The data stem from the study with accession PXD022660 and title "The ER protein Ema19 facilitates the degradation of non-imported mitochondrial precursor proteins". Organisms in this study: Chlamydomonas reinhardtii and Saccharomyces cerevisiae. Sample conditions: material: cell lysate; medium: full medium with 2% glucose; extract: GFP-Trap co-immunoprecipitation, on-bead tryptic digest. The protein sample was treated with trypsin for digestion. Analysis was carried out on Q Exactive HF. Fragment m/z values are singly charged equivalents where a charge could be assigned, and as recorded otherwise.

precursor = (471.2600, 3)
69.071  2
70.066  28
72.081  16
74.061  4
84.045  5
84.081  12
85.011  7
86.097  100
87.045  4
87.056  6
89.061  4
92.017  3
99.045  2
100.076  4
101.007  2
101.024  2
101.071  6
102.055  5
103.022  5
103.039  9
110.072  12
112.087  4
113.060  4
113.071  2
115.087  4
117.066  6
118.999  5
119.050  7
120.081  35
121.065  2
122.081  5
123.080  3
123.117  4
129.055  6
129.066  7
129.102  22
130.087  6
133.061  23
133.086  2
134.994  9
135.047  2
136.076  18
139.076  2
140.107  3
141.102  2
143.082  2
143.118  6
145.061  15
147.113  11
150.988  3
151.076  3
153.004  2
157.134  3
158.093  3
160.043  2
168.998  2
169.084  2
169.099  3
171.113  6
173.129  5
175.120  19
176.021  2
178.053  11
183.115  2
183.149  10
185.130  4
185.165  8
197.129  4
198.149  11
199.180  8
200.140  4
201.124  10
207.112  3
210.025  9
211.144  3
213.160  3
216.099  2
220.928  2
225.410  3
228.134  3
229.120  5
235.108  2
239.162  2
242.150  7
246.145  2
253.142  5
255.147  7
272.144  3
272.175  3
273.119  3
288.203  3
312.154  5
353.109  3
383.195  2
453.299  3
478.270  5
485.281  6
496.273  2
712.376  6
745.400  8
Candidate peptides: {"SGAGLAPLGFSHGLK": "fairly high"}
PTMs: none
Formula: C64H102N18O18
Matched intensity: 40%
From protein: Sulfite reductase [NADPH] flavoprotein component (MET10, P39692)
Residues: 80-94
Residues the ladder does not order: S1-G2, L5-A6, P7-L8, G9-L14
Ions assigned: 147.113 [y1]; 74.061 [y1++]; 745.400 [y7]; 478.270 [y9++]; 145.061 [b2]; 216.099 [b3]; 273.119 [b4]; 129.102 [y1-H2O]; 130.087 [y1-NH3]; 117.066 [a2]; 242.150 [int AGL]; 70.066 [immonium P]; 84.081 [immonium K-NH3]; 86.097 [immonium L/I]; 110.072 [immonium H]; 120.081 [immonium F]